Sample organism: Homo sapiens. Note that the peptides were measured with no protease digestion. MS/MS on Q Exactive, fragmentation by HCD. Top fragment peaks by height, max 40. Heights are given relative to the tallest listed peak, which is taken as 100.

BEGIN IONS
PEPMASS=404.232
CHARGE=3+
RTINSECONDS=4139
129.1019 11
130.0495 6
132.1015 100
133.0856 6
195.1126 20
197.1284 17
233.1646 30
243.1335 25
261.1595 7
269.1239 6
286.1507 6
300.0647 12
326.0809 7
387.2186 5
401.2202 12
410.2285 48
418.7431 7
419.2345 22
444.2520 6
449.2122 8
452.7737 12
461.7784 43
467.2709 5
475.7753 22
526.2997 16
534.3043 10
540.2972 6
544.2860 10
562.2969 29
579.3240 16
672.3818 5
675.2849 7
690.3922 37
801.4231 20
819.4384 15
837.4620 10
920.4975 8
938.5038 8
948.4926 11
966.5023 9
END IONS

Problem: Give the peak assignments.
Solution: y1 (132.1015); b2 (286.1507); b3 (449.2122); b4 (562.2969); b5 (690.3922); b6 (837.4620); b6^2 (419.2345); b7^2 (475.7753); b8^2 (540.2972); y2-18 (243.1335); b2-17 (269.1239); b4-18 (544.2860); b5-18 (672.3818); b6-18^2 (410.2285); a4 (534.3043); int. FI-28 (233.1646); int. FI (261.1595)

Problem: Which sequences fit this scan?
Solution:
* ERYLKFIEL (99%)

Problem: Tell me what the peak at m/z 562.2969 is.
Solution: m/z 562.2969, ion b4, the first 4 residues (ERYL), charge 1+.